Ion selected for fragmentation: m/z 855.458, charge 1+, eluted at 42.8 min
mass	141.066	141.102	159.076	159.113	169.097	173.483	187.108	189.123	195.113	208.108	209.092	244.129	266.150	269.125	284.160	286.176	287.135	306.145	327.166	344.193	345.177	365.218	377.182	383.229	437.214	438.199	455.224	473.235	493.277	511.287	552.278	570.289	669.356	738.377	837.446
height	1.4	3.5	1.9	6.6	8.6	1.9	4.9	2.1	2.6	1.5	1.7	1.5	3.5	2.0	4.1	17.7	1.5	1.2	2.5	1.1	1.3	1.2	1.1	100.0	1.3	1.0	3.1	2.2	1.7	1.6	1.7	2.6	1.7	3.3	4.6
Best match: SVGTQPPAV (confidence 0.99)
Formula: C37H62N10O13
Calculated mass: 854.4498 Da
Share of listed intensity explained: 92%
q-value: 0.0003
Source protein: Mastermind-like protein 1 (MAML1, Q92585)
Protein positions: 592-600
Protein's organism: Homo sapiens
Matched peaks:
189.123 y2
286.176 y3
383.229 y4
511.287 y5
669.356 y7
187.108 b2
244.129 b3
345.177 b4
473.235 b5
570.289 b6
738.377 b8
365.218 y4-H2O
327.166 b4-H2O
455.224 b5-H2O
552.278 b6-H2O
159.113 a2
837.446 precursor-H2O
141.066 int. GT-H2O
141.102 int. PA-CO
159.076 int. GT
169.097 int. PA
195.113 int. PP
266.150 int. PPA
269.125 int. GTQ-H2O
287.135 int. GTQ

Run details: Organism(s): Homo sapiens. The sample: run type: fraction series; strain: SK-N-MC expressing HLA-A*02:01; material: cells; health: Ewing sarcoma; treatment: untreated; extract: HLA class I peptides (bb7.2 immunoprecipitation); fraction: 1. Protease digestion: not performed. Mass spectrometer: Orbitrap Fusion.